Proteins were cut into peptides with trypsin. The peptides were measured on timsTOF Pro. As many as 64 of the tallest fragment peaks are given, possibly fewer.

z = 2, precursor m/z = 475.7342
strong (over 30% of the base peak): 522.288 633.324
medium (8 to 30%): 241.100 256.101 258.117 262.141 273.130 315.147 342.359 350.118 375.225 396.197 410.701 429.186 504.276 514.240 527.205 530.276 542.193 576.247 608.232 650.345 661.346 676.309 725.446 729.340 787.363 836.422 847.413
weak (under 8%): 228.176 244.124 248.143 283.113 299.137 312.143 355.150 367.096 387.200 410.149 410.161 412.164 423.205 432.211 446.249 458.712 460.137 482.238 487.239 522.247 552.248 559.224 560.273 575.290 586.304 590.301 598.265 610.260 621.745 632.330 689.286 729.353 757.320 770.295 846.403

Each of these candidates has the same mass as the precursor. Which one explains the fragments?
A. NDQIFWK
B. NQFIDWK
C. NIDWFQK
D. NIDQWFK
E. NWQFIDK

NWQFIDK, candidate E. Compare the matched b and y ions: 1 for A, 1 for B, 2 for C, 1 for D and 7 for E.

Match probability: 0.98
Matched peaks: 244.124: y2-18, 262.141: y2, 273.130: a2, 283.113: b2-18, 375.225: y3, 412.164: b3-17, 429.186: b3, 504.276: y4-18, 522.288: y4, 559.224: b4-17, 575.290: WQFI internal, 576.247: b4, 632.330: y5-18, 633.324: y5-17, 650.345: y5, 836.422: y6